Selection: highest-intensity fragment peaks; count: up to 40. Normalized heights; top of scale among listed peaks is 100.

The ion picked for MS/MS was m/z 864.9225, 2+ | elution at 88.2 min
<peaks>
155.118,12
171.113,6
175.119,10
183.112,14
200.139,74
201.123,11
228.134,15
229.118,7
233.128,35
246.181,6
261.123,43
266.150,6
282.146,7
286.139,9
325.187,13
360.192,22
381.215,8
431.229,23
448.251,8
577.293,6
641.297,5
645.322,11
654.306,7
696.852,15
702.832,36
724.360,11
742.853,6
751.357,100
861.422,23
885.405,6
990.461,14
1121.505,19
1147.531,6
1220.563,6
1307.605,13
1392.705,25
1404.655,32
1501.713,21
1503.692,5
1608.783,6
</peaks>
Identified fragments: 175.12 [y1], 448.25 [y4], 577.29 [y5], 724.36 [y6], 861.42 [y7], 990.46 [y8], 1121.51 [y9], 1220.56 [y10], 1307.61 [y11], 654.31 [y11++], 1404.66 [y12], 702.83 [y12++], 1501.71 [y13], 751.36 [y13++], 228.13 [b2], 325.19 [b3], 641.30 [b11++], 431.23 [y4-NH3], 200.14 [a2], 282.15 [internal-PPS], 381.22 [internal-PPSV]
Top candidate: NLPPSVMEHFETATR (near certain)
Chemical formula: C75H117N21O24S
Theoretical neutral mass: 1727.8301 Da
Share of listed intensity explained: 64%
Backbone bonds with an ion: 11 of 14
Cleavage: one end was not made by the enzyme

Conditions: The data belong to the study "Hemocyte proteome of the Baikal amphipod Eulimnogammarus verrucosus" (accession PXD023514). Digestion of the proteins employed trypsin. What were the spectra measured on? Q Exactive.